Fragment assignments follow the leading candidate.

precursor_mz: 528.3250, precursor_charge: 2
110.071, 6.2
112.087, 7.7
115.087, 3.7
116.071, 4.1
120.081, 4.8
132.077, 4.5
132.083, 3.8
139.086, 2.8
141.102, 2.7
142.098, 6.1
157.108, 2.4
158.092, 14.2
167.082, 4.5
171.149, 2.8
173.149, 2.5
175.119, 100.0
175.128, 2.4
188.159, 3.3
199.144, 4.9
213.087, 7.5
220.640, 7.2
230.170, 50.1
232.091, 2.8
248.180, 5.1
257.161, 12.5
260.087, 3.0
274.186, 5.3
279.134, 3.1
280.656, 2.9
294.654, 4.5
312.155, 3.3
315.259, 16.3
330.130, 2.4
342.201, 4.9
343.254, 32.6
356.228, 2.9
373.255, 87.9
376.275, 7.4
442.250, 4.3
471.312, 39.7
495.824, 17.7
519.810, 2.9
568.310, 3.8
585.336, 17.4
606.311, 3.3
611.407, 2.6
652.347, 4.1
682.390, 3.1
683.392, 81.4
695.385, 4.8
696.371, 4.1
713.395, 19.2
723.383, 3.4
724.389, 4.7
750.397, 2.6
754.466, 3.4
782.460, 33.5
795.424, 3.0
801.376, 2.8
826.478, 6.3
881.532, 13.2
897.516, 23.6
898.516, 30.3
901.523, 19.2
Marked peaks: 175.119 (y1), 274.186 (y2), 373.255 (y3), 585.336 (y5), 713.395 (y6), 343.254 (b1), 471.312 (b2), 683.392 (b4), 782.460 (b5), 881.532 (b6), 157.108 (y1-H2O), 158.092 (y1-NH3), 257.161 (y2-NH3), 356.228 (y3-NH3), 568.310 (y5-NH3), 695.385 (y6-H2O), 696.371 (y6-NH3), 315.259 (a1), 754.466 (a5), 519.810 (prec-NH3++), 171.149 (int(VV-CO)), 199.144 (int(VV)), 213.087 (int(PD)), 312.155 (int(PDV)), 112.087 (immonium R-NH3), 230.170 (whole tag)
Match: [+229.1629]-IQPDVVR - 0.95
Mods: a TMT 6/10/11-plex tag on the N-terminus | Monoisotopic mass: 1054.6338 Da | Error: +1.6 ppm | Precursor neutral mass: 1054.635 Da | Specificity: one end was not made by the enzyme

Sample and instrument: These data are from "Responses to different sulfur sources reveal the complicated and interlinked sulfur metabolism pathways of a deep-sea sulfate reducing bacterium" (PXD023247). The analysed material came from Oceanidesulfovibrio marinus. Recorded for this sample: run type: fraction series; strain: CS1; material: cells. The protease here was trypsin. Precursors were fragmented using HCD; instrument: Q Exactive Plus.